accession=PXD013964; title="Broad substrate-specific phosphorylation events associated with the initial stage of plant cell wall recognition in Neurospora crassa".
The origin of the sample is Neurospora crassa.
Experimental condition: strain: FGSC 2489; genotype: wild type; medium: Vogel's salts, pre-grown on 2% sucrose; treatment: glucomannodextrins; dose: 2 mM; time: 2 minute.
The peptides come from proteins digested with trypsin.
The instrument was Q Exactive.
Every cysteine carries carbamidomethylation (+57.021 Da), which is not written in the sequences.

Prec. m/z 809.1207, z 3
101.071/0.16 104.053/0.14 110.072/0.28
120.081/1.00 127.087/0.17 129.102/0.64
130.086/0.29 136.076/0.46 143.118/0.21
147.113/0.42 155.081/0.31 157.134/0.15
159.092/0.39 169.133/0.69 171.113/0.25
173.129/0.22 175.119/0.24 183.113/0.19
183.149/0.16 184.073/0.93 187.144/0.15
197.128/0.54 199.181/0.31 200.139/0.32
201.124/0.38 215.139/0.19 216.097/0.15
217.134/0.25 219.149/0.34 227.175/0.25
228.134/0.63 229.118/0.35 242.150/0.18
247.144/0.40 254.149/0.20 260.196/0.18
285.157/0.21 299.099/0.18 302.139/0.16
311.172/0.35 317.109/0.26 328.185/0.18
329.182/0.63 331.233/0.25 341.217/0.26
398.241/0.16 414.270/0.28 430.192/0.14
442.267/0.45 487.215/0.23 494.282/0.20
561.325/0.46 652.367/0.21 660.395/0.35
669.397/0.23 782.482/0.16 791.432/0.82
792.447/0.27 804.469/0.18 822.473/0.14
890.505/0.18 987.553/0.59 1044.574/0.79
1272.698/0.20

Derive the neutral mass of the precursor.
The calculation (m/z − 1.00728) × 3 returns 2424.340 Da.

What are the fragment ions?
- y1 +K, 147.11
- y2 +L, 260.20
- y3 +A, 331.23
- y5 +TE, 561.33
- y6 +V, 660.40
- y7 +M, 791.43
- y8 +V, 890.51
- y9 +P, 987.55
- y9++, 494.28
- y10 +G, 1044.57
- y12 +DL, 1272.70
- b2 +LT, 215.14
- b3 +N, 329.18
- b4 +I, 442.27
- b6 +IN, 669.40
- b7 +I, 782.48
- y1-H2O, 129.10
- y1-NH3, 130.09
- b2-H2O, 197.13
- b3-H2O, 311.17
- b6-NH3, 652.37
- b8-NH3, 822.47
- a2, 187.14
- a4, 414.27
- int GIG, 228.13
- int GPV, 254.15
- int NIG, 285.16
- int GGSD, 317.11
- int NII, 341.22
- int INIG, 398.24
- imm(M), 104.05

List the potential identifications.
LTNIINIGIGGSDLGPVMVTEALK
Certainty: 99%
Alternatives: none

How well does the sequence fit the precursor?
Compared with the calculated m/z (809.1172), the error amounts to +4.3 ppm.

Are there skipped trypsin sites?
Missed sites: 0.

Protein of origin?
Glucose-6-phosphate isomerase (pgi-1, Q7S986), residues 161 to 184.

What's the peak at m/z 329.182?
m/z 329.182 is due to b3, that is, the first 3 residues (LTN), charge 1+.